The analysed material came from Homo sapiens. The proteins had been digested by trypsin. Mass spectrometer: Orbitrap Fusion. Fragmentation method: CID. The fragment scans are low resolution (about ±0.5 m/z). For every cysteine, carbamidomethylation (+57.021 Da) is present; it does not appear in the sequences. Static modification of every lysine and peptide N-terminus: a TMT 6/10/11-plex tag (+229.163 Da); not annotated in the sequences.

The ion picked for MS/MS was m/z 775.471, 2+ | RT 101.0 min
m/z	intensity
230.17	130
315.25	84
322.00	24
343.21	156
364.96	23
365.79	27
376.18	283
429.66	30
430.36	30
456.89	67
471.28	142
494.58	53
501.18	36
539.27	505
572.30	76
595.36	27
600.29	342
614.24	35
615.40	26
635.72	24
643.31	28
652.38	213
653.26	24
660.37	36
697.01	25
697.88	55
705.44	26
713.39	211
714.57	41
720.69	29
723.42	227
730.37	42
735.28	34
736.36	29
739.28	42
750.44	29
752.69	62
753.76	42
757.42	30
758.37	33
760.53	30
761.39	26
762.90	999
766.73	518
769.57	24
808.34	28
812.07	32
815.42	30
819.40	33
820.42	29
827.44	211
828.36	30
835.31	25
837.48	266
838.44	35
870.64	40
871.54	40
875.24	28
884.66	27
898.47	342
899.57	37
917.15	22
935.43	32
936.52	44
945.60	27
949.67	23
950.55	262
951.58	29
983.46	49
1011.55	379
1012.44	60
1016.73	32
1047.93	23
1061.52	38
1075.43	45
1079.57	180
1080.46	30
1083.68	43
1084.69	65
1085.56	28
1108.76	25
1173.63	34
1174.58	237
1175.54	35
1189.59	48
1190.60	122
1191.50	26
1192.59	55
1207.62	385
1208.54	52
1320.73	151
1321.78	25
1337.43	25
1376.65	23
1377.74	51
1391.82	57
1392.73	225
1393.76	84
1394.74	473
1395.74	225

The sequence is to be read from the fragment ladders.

The precursor m/z of 775.471 at charge 2+ translates to a neutral mass of 1548.927 Da.

In the y series, reading runs from the C-terminus and begins at water plus a proton (19.018):
y1 376.18: +357.16 = K(+229.16)
y2 539.27: +163.09 = Y
y3 652.38: +113.11 = L/I
y4 723.42: +71.04 = A
y5 837.48: +114.06 = N
y6 950.55: +113.07 = L/I
y7 1079.57: +129.02 = E
y8 1207.62: +128.05 = Q
Between the last y ion and the whole peptide (MH+): 342.31 = L/I with the terminal +229.16

b ions read from the N-terminal end; the starting point is a proton (1.007):
b1 343.21: +342.20 = L/I with the terminal +229.16
b2 471.28: +128.07 = Q
b3 600.29: +129.01 = E
b4 713.39: +113.10 = L/I
b5 827.44: +114.05 = N
b6 898.47: +71.03 = A
b7 1011.55: +113.08 = L/I
b8 1174.58: +163.03 = Y
(MH+ - H2O) less the final b ion: 357.34 = K(+229.16)

This spectrum was matched to IQELNAIYK, which has a computed mass of 1548.928 Da. Note that the steps do not separate L from I.

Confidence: 99%
Marked peaks: 315.25 a1, 343.21 b1, 376.18 y1, 471.28 b2, 539.27 y2, 572.30 a3, 600.29 b3, 652.38 y3, 653.26 y3 isotope, 705.44 y4-H2O, 713.39 b4, 714.57 b4 isotope, 723.42 y4, 766.73 p-H2O 2+, 819.40 y5-H2O, 827.44 b5, 828.36 b5 isotope, 837.48 y5, 838.44 y5 isotope, 898.47 b6, 899.57 b6 isotope, 950.55 y6, 951.58 y6 isotope, 1011.55 b7, 1012.44 b7 isotope, 1061.52 y7-H2O, 1079.57 y7, 1080.46 y7 isotope, 1174.58 b8, 1175.54 b8 isotope, 1189.59 y8-H2O, 1190.60 y8-NH3, 1191.50 y8-NH3 isotope, 1207.62 y8, 1208.54 y8 isotope